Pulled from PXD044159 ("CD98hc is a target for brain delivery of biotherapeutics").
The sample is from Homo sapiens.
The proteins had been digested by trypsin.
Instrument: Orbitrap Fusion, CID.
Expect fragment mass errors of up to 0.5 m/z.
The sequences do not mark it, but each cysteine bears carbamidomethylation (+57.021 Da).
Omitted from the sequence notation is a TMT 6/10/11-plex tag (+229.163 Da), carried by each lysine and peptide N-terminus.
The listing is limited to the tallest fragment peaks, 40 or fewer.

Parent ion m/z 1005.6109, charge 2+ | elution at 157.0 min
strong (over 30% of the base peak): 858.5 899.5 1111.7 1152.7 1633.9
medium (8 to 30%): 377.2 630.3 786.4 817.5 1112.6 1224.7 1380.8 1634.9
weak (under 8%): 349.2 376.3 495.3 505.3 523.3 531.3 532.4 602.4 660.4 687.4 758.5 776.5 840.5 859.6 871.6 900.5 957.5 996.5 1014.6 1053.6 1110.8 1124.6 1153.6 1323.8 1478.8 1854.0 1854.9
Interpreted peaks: 349.2 a1 | 376.3 y1 | 377.2 b1 | 531.3 b3 | 532.4 y3 | 602.4 a4 | 630.3 b4 | 660.4 y5 | 687.4 b5 | 758.5 a6 | 786.4 b6 | 817.5 y16++ | 840.5 y7-H2O | 858.5 y7 | 859.6 y7 isotope | 871.6 a7 | 899.5 b7 | 900.5 b7 isotope | 957.5 y8 | 1014.6 y9 | 1053.6 b9 | 1111.7 y10 | 1112.6 y10 isotope | 1124.6 a10 | 1152.7 b10 | 1153.6 b10 isotope | 1224.7 y11 | 1323.8 y12 | 1380.8 y13 | 1478.8 b14 | 1633.9 y16
Proposed peptide: FPGVGVLPGVPTGAGVK 0.99
Cleavages seen: 12 of 16
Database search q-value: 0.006
Organism: Homo sapiens
Precursor neutral mass: 2009.207 Da
Stretches of unproven order: P2-G3, P11-T12, G13-A14, G15-V16